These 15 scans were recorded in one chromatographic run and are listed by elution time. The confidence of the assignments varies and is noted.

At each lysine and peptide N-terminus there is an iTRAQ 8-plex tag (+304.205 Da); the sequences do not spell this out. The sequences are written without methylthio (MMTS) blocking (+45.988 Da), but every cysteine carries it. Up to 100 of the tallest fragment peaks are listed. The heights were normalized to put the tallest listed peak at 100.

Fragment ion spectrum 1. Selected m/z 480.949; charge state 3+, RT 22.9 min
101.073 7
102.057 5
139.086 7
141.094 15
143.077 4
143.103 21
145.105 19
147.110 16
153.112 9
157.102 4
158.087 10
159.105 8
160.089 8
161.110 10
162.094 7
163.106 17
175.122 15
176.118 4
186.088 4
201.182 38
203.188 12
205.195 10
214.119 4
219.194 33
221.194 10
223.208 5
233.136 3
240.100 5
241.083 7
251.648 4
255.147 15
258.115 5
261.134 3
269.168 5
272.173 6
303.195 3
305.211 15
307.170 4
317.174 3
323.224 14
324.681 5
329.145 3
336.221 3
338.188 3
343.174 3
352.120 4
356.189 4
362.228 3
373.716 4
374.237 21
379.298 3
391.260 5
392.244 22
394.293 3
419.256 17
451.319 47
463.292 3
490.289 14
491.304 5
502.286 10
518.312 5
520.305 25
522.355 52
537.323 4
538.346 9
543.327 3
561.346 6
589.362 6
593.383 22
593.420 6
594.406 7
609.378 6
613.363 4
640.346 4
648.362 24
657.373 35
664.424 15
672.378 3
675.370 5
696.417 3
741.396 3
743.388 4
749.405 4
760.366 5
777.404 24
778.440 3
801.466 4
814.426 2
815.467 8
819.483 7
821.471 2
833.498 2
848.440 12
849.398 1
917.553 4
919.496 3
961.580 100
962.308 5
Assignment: SQQEAAAK
Confidence: 0.99
Alternatives: n/a
Elemental formula: C47[13C]14H105N17[15N]2O20; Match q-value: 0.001; Stretches of unproven order: none
Assigned peaks:
451.319: y1
522.355: y2
664.424: y4
392.244: b1
520.305: b2
648.362: b3
777.404: b4
848.440: b5
502.286: b2-H2O
749.405: a4
214.119: internal AAA
329.145: internal QEA
305.211: cleaved tag

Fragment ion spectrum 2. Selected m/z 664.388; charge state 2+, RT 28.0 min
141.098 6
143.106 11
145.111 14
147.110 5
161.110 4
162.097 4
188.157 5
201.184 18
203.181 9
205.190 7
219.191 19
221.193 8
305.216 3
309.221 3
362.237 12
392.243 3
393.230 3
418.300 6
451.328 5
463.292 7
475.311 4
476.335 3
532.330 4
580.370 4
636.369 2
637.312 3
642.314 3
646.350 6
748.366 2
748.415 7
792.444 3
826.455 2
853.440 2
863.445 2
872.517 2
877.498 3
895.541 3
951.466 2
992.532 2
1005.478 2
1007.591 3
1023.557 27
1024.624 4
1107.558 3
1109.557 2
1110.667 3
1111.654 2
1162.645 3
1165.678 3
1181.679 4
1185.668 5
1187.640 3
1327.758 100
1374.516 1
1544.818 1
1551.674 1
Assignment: GIGTDEK
Confidence: 0.85
Alternatives: other [0.15]
Elemental formula: C43[13C]14H98N14[15N]2O19; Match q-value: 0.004; Stretches of unproven order: T4-D5, E6-K7
Assigned peaks:
580.370: y2
853.440: y5
362.237: b1
475.311: b2
532.330: b3
748.415: b5
1327.758: parent

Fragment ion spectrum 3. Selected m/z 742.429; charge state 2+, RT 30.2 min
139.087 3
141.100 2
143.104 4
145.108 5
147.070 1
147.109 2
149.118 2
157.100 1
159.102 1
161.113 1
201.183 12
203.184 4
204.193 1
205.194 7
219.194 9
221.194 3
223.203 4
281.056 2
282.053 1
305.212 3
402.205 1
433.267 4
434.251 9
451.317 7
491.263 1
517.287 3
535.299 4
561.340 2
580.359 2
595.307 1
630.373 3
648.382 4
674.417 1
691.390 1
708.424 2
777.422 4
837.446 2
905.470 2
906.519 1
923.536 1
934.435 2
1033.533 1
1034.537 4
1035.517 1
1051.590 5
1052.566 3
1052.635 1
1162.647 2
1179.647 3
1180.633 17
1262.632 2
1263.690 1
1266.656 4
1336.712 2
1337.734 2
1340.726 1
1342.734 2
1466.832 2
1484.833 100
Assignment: QQLETEK
Confidence: 0.80
Alternatives: ETIQQEK [0.05]; other [0.15]
Assigned peaks for the first candidate:
451.317: y1
580.359: y2
923.536: y5
1051.590: y6
433.267: b1
561.340: b2
674.417: b3
1033.533: b6
906.519: y5-NH3
517.287: y6-H2O^2
305.212: cleaved tag

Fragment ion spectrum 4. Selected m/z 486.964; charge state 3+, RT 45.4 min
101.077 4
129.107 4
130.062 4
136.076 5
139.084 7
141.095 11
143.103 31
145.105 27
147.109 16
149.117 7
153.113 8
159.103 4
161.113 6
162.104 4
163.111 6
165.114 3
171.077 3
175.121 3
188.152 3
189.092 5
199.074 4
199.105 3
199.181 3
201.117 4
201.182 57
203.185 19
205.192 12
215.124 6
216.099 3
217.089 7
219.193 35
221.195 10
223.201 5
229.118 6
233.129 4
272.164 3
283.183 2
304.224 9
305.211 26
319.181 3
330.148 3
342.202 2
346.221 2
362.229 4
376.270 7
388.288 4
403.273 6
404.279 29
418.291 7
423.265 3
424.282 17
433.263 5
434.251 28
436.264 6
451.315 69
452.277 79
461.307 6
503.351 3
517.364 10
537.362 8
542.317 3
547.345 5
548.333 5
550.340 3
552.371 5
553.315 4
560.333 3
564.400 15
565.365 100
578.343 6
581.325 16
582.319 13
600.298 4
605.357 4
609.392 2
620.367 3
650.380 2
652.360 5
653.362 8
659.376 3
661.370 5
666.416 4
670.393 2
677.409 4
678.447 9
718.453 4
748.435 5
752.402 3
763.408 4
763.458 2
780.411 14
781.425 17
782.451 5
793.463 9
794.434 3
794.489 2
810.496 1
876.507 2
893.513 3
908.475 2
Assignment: FIIDNTK
Confidence: 0.55
Alternatives: FLLDTNK [0.25]; other [0.20]
Assigned peaks for the first candidate:
451.315: y1
552.371: y2
666.416: y3
781.425: y4
452.277: b1
565.365: b2
678.447: b3
793.463: b4
763.408: y4-H2O
876.507: y5-H2O
547.345: b2-H2O
424.282: a1
537.362: a2
342.202: internal IID
305.211: cleaved tag

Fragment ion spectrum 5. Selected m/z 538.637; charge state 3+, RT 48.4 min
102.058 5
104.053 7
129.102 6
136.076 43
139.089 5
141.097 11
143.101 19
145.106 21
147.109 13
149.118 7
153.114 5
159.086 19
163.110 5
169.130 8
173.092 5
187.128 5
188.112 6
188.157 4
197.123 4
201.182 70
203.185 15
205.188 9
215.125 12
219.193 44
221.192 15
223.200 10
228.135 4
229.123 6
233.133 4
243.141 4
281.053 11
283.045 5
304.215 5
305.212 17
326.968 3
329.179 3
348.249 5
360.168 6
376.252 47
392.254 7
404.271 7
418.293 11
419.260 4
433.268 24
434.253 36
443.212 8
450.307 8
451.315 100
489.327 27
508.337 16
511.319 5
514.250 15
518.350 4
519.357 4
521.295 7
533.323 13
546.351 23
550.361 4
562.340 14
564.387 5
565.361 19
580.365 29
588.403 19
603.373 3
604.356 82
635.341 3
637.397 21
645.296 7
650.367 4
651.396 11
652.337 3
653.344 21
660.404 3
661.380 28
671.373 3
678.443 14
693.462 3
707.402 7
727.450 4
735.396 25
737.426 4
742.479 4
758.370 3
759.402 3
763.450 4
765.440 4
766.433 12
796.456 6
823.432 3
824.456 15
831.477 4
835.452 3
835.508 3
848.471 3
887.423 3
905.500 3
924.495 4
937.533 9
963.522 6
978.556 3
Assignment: ALDMLDAEK
Confidence: 0.99
Alternatives: n/a
Elemental formula: C56[13C]14H120N16[15N]2O22S; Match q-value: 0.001; Stretches of unproven order: none
Assigned peaks:
451.315: y1
580.365: y2
651.396: y3
766.433: y4
376.252: b1
489.327: b2
604.356: b3
735.396: b4
848.471: b5
963.522: b6
562.340: y2-H2O
348.249: a1
707.402: a4
104.053: imm M
305.212: cleaved tag

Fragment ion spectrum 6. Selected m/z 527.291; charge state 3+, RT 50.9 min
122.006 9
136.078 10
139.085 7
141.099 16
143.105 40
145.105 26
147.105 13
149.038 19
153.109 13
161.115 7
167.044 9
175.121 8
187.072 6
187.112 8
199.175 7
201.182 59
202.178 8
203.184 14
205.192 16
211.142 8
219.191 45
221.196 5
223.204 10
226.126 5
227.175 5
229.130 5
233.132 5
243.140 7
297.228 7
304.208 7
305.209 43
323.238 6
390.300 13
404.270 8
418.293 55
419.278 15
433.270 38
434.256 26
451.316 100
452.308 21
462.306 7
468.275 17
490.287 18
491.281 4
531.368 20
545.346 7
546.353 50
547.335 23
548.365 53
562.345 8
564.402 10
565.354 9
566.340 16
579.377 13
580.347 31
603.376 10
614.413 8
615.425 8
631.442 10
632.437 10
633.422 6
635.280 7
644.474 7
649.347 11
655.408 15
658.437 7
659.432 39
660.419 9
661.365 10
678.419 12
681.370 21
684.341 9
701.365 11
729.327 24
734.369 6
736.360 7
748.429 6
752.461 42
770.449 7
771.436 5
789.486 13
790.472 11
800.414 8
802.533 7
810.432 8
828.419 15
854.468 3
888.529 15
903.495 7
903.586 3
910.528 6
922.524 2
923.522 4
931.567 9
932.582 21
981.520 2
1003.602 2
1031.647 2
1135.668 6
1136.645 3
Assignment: QFCVPGFK
Confidence: 0.98
Alternatives: n/a
Elemental formula: C59[13C]14H114N16[15N]2O16S2; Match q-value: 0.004; Stretches of unproven order: G6-F7
Assigned peaks:
451.316: y1
655.408: y3
752.461: y4
433.270: b1
580.347: b2
729.327: b3
828.419: b4
800.414: a4

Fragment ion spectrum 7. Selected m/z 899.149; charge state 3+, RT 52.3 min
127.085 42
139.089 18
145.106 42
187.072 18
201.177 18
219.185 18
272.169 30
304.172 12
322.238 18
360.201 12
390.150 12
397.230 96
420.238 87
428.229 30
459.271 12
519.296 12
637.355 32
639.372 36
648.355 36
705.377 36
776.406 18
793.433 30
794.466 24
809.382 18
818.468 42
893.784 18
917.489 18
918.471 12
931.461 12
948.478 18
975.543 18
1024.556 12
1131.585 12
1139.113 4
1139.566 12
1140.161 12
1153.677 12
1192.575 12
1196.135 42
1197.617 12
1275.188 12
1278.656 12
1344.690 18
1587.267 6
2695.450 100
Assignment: DVEGIVGLEQVSSLGDGPPGGRPR
Confidence: 0.90
Alternatives: n/a
Elemental formula: C108[13C]7H191N34[15N]O39; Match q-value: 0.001; Stretches of unproven order: V2-E3, V6-D16, G17-P18, P19-R22, P23-R24
Assigned peaks:
272.169: y2
639.372: y6
793.433: y8
397.230: y8^2
1024.556: y21^2
420.238: b1
648.355: b3
705.377: b4
818.468: b5
360.201: y7-NH3^2
776.406: y8-NH3
948.478: y10-NH3
2695.450: parent
187.072: internal EG

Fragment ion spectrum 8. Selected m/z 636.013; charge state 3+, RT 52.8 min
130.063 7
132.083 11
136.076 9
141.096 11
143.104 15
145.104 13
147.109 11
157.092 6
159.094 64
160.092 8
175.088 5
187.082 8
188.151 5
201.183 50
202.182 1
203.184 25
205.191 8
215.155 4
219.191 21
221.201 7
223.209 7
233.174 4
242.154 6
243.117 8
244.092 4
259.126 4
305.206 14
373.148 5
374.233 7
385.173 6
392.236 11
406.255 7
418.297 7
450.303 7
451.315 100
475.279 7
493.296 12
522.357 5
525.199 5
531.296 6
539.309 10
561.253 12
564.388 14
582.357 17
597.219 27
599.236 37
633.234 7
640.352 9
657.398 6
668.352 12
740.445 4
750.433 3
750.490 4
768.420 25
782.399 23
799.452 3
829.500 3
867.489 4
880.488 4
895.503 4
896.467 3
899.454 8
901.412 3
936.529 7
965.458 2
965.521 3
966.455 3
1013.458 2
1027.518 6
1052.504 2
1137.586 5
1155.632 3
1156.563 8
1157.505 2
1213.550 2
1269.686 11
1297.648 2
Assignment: TSFQMAGEWLK
Confidence: 0.99
Alternatives: n/a
Elemental formula: C73[13C]14H136N20[15N]2O23S; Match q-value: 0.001; Stretches of unproven order: W9-L10
Assigned peaks:
451.315: y1
750.490: y3
936.529: y5
406.255: b1
493.296: b2
640.352: b3
768.420: b4
899.454: b5
1027.518: b7
1156.563: b8
475.279: b2-H2O
373.148: internal GEW
159.094: imm W

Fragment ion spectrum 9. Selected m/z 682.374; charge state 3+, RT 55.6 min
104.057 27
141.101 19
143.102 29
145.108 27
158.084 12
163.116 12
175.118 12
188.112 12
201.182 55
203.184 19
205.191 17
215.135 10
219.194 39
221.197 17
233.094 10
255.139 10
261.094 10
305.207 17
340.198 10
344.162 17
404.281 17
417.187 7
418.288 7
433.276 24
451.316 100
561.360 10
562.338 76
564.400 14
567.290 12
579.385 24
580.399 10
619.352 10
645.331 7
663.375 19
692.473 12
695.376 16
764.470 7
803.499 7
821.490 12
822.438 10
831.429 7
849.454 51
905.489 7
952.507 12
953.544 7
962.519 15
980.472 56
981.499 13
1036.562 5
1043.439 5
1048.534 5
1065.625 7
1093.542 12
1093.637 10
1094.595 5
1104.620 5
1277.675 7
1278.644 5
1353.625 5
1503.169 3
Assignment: QETWMLMELQK
Confidence: 0.99
Alternatives: n/a
Elemental formula: C77[13C]14H149N21[15N]2O25S2; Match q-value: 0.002; Stretches of unproven order: E2-W4, L6-M7
Assigned peaks:
451.316: y1
579.385: y2
692.473: y3
821.490: y4
1065.625: y6
433.276: b1
849.454: b4
980.472: b5
1353.625: b8
803.499: y4-H2O
831.429: b4-H2O

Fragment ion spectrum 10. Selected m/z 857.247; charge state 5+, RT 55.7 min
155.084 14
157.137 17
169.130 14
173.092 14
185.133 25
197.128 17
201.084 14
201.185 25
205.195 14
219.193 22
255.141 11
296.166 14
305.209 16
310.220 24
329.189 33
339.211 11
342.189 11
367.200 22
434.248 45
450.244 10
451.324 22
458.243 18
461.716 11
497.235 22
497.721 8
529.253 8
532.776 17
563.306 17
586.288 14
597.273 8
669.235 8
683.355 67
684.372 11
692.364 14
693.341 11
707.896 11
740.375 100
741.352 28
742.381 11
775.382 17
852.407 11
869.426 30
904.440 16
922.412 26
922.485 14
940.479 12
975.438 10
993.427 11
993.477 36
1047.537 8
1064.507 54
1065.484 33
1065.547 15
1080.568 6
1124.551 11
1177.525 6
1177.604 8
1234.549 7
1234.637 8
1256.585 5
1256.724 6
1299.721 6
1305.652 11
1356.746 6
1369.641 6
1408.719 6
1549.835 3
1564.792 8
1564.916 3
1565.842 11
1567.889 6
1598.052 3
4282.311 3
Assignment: EEETEAAIGAPPTATEGPETKPVLMALAEGPGAEGPR
Confidence: 0.90
Alternatives: n/a
Elemental formula: C171[13C]14H301N47[15N]2O64S; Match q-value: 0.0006; Stretches of unproven order: E3-A6, P11-K21, P22-M25, A26-A28, G32-A33, G35-R37
Assigned peaks:
329.189: y3
458.243: y4
586.288: y6
683.355: y7
740.375: y8
869.426: y9
1124.551: y12
1564.792: y16
434.248: b1
563.306: b2
993.477: b6
1064.507: b7
1177.604: b8
1234.637: b9
1305.652: b10
255.141: y2-NH3
461.716: y10-H2O^2
775.382: b4-H2O
904.440: b5-H2O
155.084: internal GP
173.092: internal TA
197.128: internal PV
367.200: internal APPT

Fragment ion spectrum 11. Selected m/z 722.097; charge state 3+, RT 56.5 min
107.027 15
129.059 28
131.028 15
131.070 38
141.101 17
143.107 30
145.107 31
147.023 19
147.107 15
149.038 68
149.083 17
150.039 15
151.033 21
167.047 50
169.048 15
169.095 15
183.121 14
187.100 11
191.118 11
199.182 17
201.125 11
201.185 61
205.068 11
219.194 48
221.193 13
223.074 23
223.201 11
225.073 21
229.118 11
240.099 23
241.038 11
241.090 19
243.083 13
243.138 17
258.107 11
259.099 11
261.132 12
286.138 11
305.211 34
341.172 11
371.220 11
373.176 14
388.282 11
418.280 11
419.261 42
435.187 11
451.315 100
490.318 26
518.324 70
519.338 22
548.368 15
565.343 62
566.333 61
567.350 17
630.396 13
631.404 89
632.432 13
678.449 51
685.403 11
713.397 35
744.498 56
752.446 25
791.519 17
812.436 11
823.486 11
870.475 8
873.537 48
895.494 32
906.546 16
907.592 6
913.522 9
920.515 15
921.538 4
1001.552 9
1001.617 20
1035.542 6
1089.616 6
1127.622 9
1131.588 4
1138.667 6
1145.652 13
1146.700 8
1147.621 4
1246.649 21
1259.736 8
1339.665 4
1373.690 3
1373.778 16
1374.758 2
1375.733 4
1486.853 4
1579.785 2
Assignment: NVLLEQSGIDILNK
Confidence: 0.99
Alternatives: n/a
Elemental formula: C82[13C]14H166N24[15N]2O29; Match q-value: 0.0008; Stretches of unproven order: Q6-G8, L12-N13
Assigned peaks:
451.315: y1
678.449: y3
791.519: y4
906.546: y5
419.261: b1
518.324: b2
631.404: b3
744.498: b4
873.537: b5
1145.652: b8
1373.778: b10
1486.853: b11
1001.617: y6-H2O
1127.622: b8-H2O
286.138: internal GID
373.176: internal SGID

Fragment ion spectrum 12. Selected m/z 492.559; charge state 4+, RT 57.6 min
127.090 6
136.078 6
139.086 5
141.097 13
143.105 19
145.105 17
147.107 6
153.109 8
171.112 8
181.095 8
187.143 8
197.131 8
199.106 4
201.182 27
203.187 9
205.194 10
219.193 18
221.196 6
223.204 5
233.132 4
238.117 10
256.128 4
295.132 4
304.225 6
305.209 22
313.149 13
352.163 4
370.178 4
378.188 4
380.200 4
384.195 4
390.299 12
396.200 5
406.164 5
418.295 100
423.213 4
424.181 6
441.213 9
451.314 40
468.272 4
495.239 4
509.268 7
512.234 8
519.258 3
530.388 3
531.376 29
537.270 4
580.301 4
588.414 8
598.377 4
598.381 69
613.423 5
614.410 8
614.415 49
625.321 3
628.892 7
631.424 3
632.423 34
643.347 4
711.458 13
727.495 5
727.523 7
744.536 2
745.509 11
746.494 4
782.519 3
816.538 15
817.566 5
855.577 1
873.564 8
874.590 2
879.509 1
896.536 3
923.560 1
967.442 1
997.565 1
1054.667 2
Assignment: IITLAGPTNAIFK
Confidence: 0.99
Alternatives: n/a
Elemental formula: C78[13C]14H155N21[15N]2O23; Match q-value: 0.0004; Stretches of unproven order: P7-T8
Assigned peaks:
451.314: y1
598.381: y2
711.458: y3
782.519: y4
896.536: y5
418.295: b1
531.376: b2
632.423: b3
745.509: b4
816.538: b5
873.564: b6
879.509: y5-NH3
614.415: b3-H2O
727.495: b4-H2O
390.299: a1
171.112: internal PT-CO
181.095: internal PT-H2O
199.106: internal PT
238.117: internal GPT-H2O
256.128: internal GPT
313.149: internal PTN
305.209: cleaved tag

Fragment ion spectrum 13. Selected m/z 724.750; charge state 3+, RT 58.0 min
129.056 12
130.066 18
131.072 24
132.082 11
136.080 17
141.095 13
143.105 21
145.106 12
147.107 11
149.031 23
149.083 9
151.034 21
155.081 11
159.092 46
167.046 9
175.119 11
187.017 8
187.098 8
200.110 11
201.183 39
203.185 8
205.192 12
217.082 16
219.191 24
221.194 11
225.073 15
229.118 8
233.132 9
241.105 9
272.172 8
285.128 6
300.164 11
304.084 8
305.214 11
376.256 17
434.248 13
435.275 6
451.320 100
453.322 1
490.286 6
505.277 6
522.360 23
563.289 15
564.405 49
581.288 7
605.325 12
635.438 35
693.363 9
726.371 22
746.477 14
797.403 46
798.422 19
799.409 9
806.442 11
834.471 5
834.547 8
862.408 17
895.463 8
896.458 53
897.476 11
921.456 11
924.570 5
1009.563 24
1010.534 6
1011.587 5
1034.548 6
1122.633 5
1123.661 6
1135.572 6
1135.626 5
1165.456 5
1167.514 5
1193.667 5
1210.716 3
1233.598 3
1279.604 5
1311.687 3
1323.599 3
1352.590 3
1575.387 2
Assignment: EEYAVLISEAQAIK
Confidence: 0.99
Alternatives: n/a
Elemental formula: C84[13C]14H162N22[15N]2O30; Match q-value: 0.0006; Stretches of unproven order: S8-E9, A10-Q11
Assigned peaks:
451.320: y1
564.405: y2
635.438: y3
834.547: y5
434.248: b1
563.289: b2
726.371: b3
797.403: b4
896.458: b5
1009.563: b6
1122.633: b7
746.477: y4-NH3
305.214: cleaved tag

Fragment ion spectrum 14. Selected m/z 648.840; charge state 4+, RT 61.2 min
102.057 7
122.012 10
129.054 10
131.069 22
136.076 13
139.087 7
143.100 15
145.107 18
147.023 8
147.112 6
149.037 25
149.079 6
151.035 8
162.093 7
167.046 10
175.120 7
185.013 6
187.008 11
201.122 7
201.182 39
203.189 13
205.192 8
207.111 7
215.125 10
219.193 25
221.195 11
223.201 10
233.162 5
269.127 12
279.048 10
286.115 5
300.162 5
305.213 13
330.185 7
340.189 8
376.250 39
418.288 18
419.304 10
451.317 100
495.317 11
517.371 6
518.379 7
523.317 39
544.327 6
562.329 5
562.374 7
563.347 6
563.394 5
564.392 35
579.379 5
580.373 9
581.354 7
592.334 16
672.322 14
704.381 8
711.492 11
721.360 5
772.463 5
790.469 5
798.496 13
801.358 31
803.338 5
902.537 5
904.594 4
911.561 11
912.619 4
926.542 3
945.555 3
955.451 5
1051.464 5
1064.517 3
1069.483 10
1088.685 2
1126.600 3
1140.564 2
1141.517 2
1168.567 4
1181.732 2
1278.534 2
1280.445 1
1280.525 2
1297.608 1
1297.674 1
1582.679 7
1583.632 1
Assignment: AFCEPGNVENNGVLSFIK
Confidence: 0.99
Alternatives: n/a
Elemental formula: C101[13C]14H182N28[15N]2O33S2; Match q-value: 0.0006; Stretches of unproven order: P5-G6, V8-E9, N11-G12, V13-L14, S15-F16
Assigned peaks:
451.317: y1
564.392: y2
798.496: y4
1181.732: y8
376.250: b1
523.317: b2
672.322: b3
801.358: b4
955.451: b6
1069.483: b7
1297.608: b9
1582.679: b12
704.381: y10-NH3^2
1051.464: b7-H2O
495.317: a2
269.127: internal PGN
286.115: internal NNG
305.213: cleaved tag

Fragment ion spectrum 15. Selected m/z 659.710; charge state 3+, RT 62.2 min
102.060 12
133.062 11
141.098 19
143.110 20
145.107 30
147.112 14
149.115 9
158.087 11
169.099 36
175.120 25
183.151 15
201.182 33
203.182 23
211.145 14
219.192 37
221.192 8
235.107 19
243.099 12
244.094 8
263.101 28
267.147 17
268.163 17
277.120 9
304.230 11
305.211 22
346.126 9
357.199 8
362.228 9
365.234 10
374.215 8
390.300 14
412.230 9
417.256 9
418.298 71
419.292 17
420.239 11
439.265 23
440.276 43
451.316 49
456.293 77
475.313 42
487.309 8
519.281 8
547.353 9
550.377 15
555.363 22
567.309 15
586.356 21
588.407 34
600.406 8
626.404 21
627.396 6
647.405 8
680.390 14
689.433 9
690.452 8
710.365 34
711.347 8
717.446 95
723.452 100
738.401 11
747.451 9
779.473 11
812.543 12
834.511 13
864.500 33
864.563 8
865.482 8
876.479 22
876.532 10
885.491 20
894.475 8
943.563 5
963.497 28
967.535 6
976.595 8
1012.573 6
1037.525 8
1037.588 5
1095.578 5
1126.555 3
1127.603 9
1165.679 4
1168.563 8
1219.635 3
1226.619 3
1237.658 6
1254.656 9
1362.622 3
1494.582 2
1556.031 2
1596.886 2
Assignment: LGLEFFDQPAVPLAR
Confidence: 0.99
Alternatives: n/a
Elemental formula: C86[13C]7H145N22[15N]O24; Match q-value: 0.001; Stretches of unproven order: F6-Q8, P12-A14
Assigned peaks:
175.120: y1
456.293: y4
555.363: y5
626.404: y6
723.452: y7
362.228: y7^2
418.298: b1
475.313: b2
588.407: b3
717.446: b4
864.500: b5
1254.656: b8
439.265: y4-NH3
1095.578: y10-H2O
1237.658: b8-NH3
390.300: a1
305.211: cleaved tag

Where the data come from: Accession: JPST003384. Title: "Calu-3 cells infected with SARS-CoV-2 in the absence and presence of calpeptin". The sample originates from Homo sapiens. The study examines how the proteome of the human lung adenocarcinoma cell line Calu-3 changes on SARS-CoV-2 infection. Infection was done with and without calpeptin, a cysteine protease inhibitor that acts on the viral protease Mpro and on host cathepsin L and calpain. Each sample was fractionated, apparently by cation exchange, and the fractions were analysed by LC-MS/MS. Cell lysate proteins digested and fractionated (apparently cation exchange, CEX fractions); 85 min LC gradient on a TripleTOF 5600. Experimental condition: strain: Calu-3; material: cells. Enzyme used for proteolysis: trypsin. MS/MS acquired on TripleTOF 5600.